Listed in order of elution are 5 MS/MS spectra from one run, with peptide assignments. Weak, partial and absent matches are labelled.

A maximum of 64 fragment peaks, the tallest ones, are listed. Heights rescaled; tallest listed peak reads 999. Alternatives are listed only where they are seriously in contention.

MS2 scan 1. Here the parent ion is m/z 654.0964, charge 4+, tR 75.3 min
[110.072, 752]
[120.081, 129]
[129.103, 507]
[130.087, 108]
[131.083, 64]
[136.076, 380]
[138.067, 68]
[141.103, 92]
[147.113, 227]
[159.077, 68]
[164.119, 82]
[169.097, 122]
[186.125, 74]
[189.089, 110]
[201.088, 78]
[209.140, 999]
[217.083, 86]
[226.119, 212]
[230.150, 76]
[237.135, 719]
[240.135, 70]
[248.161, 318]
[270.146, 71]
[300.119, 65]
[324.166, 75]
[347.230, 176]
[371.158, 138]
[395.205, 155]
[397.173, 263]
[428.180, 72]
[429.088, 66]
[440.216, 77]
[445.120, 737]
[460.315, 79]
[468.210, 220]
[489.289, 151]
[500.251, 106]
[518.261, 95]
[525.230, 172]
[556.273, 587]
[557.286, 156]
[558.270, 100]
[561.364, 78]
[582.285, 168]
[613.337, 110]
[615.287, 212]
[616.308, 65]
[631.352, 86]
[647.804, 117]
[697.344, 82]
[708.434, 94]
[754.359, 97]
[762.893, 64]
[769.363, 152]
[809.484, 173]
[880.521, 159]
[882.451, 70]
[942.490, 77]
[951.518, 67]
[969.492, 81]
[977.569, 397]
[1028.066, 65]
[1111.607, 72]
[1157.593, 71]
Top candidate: HVSAYGPGLSHGMVNKPATFTIVTK as its M+1 isotope
Conf.: fairly high, 85%
Labelled peaks:
[110.072, 752] <immonium H>
[120.081, 129] <immonium F>
[129.103, 507] <y1-H2O>
[130.087, 108] <y1-NH3>
[131.083, 64] <internal-SA-CO>
[136.076, 380] <immonium Y>
[138.067, 68] <?>
[141.103, 92] <internal-PA-CO>
[147.113, 227] <y1>
[159.077, 68] <internal-SA>
[164.119, 82] <?>
[169.097, 122] <internal-PA>
[186.125, 74] <?>
[189.089, 110] <?>
[201.088, 78] <?>
[209.140, 999] <a2>
[217.083, 86] <?>
[226.119, 212] <?>
[230.150, 76] <y2-H2O>
[237.135, 719] <b2>
[240.135, 70] <?>
[248.161, 318] <y2>
[270.146, 71] <internal-PAT>
[300.119, 65] <?>
[324.166, 75] <b3>
[347.230, 176] <y3>
[371.158, 138] <?>
[395.205, 155] <b4>
[397.173, 263] <?>
[428.180, 72] <?>
[429.088, 66] <?>
[440.216, 77] <?>
[445.120, 737] <?>
[460.315, 79] <y4>
[468.210, 220] <?>
[489.289, 151] <y9 2+>
[500.251, 106] <?>
[518.261, 95] <internal-PATFT>
[525.230, 172] <?>
[556.273, 587] <?>
[557.286, 156] <?>
[558.270, 100] <b5>
[561.364, 78] <y5>
[582.285, 168] <b12 2+>
[613.337, 110] <?>
[615.287, 212] <b6>
[616.308, 65] <?>
[631.352, 86] <internal-PATFTI>
[647.804, 117] <b13 2+>
[697.344, 82] <b14 2+>
[708.434, 94] <y6>
[754.359, 97] <b15 2+>
[762.893, 64] <?>
[769.363, 152] <b8>
[809.484, 173] <y7>
[880.521, 159] <y8>
[882.451, 70] <b9>
[942.490, 77] <?>
[951.518, 67] <?>
[969.492, 81] <b10>
[977.569, 397] <y9>
[1028.066, 65] <y20 2+>
[1111.607, 72] <?>
[1157.593, 71] <?>

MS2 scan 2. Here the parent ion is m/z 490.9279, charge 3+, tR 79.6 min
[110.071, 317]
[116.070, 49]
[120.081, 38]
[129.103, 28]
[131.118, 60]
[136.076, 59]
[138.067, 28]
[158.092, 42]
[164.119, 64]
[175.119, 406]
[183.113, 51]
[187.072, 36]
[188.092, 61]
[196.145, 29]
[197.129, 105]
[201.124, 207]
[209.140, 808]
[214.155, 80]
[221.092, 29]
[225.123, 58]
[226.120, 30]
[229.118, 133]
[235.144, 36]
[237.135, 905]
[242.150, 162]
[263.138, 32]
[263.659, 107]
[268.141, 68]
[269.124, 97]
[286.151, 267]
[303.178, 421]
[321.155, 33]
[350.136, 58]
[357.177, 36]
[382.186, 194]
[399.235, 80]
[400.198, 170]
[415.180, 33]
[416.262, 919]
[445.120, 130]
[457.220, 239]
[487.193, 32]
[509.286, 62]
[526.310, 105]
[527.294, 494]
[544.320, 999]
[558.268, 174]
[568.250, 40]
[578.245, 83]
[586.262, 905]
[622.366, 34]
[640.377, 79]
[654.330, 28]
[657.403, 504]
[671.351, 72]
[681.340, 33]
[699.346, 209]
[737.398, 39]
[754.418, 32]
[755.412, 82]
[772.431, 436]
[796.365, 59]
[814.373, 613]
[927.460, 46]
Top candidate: no peptide assigned

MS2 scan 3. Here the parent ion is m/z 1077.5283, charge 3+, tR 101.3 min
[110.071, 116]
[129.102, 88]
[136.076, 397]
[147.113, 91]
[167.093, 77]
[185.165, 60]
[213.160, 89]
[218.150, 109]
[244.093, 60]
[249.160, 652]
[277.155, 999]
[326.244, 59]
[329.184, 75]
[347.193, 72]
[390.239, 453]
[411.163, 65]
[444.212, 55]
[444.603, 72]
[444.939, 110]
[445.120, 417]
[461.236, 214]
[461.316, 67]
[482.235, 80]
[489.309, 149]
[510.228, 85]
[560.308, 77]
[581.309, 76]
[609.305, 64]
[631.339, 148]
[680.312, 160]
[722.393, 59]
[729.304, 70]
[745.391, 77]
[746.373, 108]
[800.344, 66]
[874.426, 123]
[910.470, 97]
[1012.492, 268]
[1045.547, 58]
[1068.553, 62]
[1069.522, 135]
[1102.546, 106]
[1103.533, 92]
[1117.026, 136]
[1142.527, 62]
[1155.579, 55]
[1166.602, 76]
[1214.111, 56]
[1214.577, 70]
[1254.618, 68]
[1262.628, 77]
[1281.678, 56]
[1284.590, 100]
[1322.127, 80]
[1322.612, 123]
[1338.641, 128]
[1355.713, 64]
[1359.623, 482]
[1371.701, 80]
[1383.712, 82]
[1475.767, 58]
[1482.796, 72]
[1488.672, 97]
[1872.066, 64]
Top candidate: YLIVVTDGHPLEGYK(cam)EPC(cam)GGLEDAVNEAK
Conf.: medium, 65%
Labelled peaks:
[110.071, 116] <immonium H>
[129.102, 88] <y1-H2O>
[136.076, 397] <immonium Y>
[147.113, 91] <y1>
[167.093, 77] <?>
[185.165, 60] <internal-IV-CO>
[213.160, 89] <internal-IV>
[218.150, 109] <y2>
[244.093, 60] <internal-NE>
[249.160, 652] <a2>
[277.155, 999] <b2>
[326.244, 59] <internal-LIV>
[329.184, 75] <y3-H2O>
[347.193, 72] <y3>
[390.239, 453] <b3>
[411.163, 65] <internal-TDGH>
[444.212, 55] <y4-NH3>
[444.603, 72] <?>
[444.939, 110] <?>
[445.120, 417] <?>
[461.236, 214] <y4>
[461.316, 67] <a4>
[482.235, 80] <?>
[489.309, 149] <b4>
[510.228, 85] <?>
[560.308, 77] <y5>
[581.309, 76] <?>
[609.305, 64] <?>
[631.339, 148] <y6>
[680.312, 160] <y13 2+>
[722.393, 59] <?>
[729.304, 70] <?>
[745.391, 77] <internal-PLEGYK(cam)>
[746.373, 108] <y7>
[800.344, 66] <?>
[874.426, 123] <?>
[910.470, 97] <?>
[1012.492, 268] <?>
[1045.547, 58] <?>
[1068.553, 62] <?>
[1069.522, 135] <?>
[1102.546, 106] <y11>
[1103.533, 92] <y11 13C>
[1117.026, 136] <y20 2+>
[1142.527, 62] <?>
[1155.579, 55] <?>
[1166.602, 76] <?>
[1214.111, 56] <?>
[1214.577, 70] <?>
[1254.618, 68] <?>
[1262.628, 77] <?>
[1281.678, 56] <?>
[1284.590, 100] <?>
[1322.127, 80] <y24 2+>
[1322.612, 123] <y24 2+ 13C>
[1338.641, 128] <?>
[1355.713, 64] <?>
[1359.623, 482] <y13>
[1371.701, 80] <?>
[1383.712, 82] <?>
[1475.767, 58] <?>
[1482.796, 72] <?>
[1488.672, 97] <y14>
[1872.066, 64] <?>

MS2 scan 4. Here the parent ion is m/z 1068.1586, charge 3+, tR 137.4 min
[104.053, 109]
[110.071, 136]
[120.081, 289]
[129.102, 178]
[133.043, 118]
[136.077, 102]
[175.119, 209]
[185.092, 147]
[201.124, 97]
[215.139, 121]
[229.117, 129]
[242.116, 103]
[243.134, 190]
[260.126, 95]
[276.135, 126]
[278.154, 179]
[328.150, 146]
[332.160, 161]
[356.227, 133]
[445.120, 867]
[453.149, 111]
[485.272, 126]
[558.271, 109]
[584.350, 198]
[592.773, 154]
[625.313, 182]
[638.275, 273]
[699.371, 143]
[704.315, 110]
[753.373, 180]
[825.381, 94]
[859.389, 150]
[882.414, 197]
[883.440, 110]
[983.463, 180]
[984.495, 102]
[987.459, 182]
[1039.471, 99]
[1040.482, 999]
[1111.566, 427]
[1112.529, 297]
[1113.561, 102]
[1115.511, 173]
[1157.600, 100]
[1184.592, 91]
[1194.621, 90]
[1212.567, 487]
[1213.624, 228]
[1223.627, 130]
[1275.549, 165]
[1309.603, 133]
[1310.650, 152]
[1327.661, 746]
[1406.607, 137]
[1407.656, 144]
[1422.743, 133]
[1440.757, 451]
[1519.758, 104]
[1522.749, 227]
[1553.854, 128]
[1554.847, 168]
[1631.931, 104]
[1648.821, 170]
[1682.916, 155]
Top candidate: KQVEVDC(cam)QQC(cam)MLEILDTAGTEQFTAMR as its M+1 isotope
Conf.: fairly high, 85%
Labelled peaks:
[104.053, 109] <immonium M>
[110.071, 136] <?>
[120.081, 289] <b2-H2O 2+>
[129.102, 178] <?>
[133.043, 118] <immonium C(cam)>
[136.077, 102] <?>
[175.119, 209] <y1>
[185.092, 147] <?>
[201.124, 97] <?>
[215.139, 121] <?>
[229.117, 129] <?>
[242.116, 103] <?>
[243.134, 190] <?>
[260.126, 95] <?>
[276.135, 126] <?>
[278.154, 179] <?>
[328.150, 146] <?>
[332.160, 161] <?>
[356.227, 133] <b3>
[445.120, 867] <?>
[453.149, 111] <?>
[485.272, 126] <b4>
[558.271, 109] <?>
[584.350, 198] <?>
[592.773, 154] <?>
[625.313, 182] <y5>
[638.275, 273] <b10 2+>
[699.371, 143] <b6>
[704.315, 110] <?>
[753.373, 180] <y6>
[825.381, 94] <?>
[859.389, 150] <b7>
[882.414, 197] <y7>
[883.440, 110] <?>
[983.463, 180] <y8>
[984.495, 102] <?>
[987.459, 182] <b8>
[1039.471, 99] <?>
[1040.482, 999] <y9>
[1111.566, 427] <?>
[1112.529, 297] <?>
[1113.561, 102] <?>
[1115.511, 173] <b9>
[1157.600, 100] <?>
[1184.592, 91] <?>
[1194.621, 90] <?>
[1212.567, 487] <y11>
[1213.624, 228] <?>
[1223.627, 130] <?>
[1275.549, 165] <b10>
[1309.603, 133] <?>
[1310.650, 152] <?>
[1327.661, 746] <?>
[1406.607, 137] <b11>
[1407.656, 144] <?>
[1422.743, 133] <?>
[1440.757, 451] <?>
[1519.758, 104] <?>
[1522.749, 227] <?>
[1553.854, 128] <?>
[1554.847, 168] <?>
[1631.931, 104] <?>
[1648.821, 170] <?>
[1682.916, 155] <?>

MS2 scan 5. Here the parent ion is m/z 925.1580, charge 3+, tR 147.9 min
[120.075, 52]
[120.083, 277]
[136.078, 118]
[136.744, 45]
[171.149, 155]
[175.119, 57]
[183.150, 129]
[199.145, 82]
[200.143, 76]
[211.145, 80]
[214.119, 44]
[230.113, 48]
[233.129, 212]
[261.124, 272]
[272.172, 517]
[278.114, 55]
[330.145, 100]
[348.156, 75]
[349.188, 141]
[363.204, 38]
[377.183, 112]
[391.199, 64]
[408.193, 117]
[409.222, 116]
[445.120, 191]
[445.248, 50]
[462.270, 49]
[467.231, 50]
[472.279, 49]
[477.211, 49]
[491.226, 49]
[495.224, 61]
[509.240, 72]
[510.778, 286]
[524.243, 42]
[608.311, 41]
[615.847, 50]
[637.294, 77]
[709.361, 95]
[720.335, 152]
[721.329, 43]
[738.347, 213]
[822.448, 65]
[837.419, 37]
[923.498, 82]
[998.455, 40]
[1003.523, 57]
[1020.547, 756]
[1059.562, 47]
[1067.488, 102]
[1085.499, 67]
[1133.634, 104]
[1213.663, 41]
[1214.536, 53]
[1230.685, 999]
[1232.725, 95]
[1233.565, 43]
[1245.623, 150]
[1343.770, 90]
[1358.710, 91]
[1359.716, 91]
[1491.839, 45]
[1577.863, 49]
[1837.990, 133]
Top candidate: VVPYFTQTPYSFLPLPTIK(cam)DAYR
Conf.: fairly high, 90%
Labelled peaks:
[120.075, 52] <?>
[120.083, 277] <immonium F>
[136.078, 118] <immonium Y>
[136.744, 45] <?>
[171.149, 155] <a2>
[175.119, 57] <y1>
[183.150, 129] <internal-LP-CO>
[199.145, 82] <b2>
[200.143, 76] <?>
[211.145, 80] <internal-LP>
[214.119, 44] <?>
[230.113, 48] <internal-TQ>
[233.129, 212] <internal-PY-CO>
[261.124, 272] <internal-PY>
[272.172, 517] <?>
[278.114, 55] <?>
[330.145, 100] <internal-PYS-H2O>
[348.156, 75] <internal-PYS>
[349.188, 141] <?>
[363.204, 38] <?>
[377.183, 112] <internal-FTQ>
[391.199, 64] <?>
[408.193, 117] <internal-PYF>
[409.222, 116] <y3>
[445.120, 191] <?>
[445.248, 50] <internal-SFLP>
[462.270, 49] <?>
[467.231, 50] <?>
[472.279, 49] <?>
[477.211, 49] <?>
[491.226, 49] <?>
[495.224, 61] <internal-PYSF>
[509.240, 72] <internal-PYFT>
[510.778, 286] <y8 2+>
[524.243, 42] <y4>
[608.311, 41] <internal-PYSFL>
[615.847, 50] <y10 2+>
[637.294, 77] <internal-PYFTQ>
[709.361, 95] <y5>
[720.335, 152] <?>
[721.329, 43] <?>
[738.347, 213] <internal-PYFTQT>
[822.448, 65] <y6>
[837.419, 37] <?>
[923.498, 82] <y7>
[998.455, 40] <?>
[1003.523, 57] <y8-NH3>
[1020.547, 756] <y8>
[1059.562, 47] <?>
[1067.488, 102] <?>
[1085.499, 67] <?>
[1133.634, 104] <y9>
[1213.663, 41] <y10-NH3>
[1214.536, 53] <?>
[1230.685, 999] <y10>
[1232.725, 95] <?>
[1233.565, 43] <?>
[1245.623, 150] <?>
[1343.770, 90] <y11>
[1358.710, 91] <?>
[1359.716, 91] <?>
[1491.839, 45] <?>
[1577.863, 49] <y13>
[1837.990, 133] <y15>

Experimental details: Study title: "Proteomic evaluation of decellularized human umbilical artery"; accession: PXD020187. Sample: Homo sapiens. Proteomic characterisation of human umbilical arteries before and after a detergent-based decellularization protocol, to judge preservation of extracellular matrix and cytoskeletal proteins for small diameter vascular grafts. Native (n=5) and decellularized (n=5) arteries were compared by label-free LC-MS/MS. Tissue solubilised in urea/thiourea/CHAPS buffer, filter-aided reduction, alkylation and trypsin digestion; nanoLC C18 (50 cm) 240 min gradient on Orbitrap Elite, positive ESI, top-10 HCD, label-free. Cleavage enzyme: trypsin. The fragments were produced by HCD.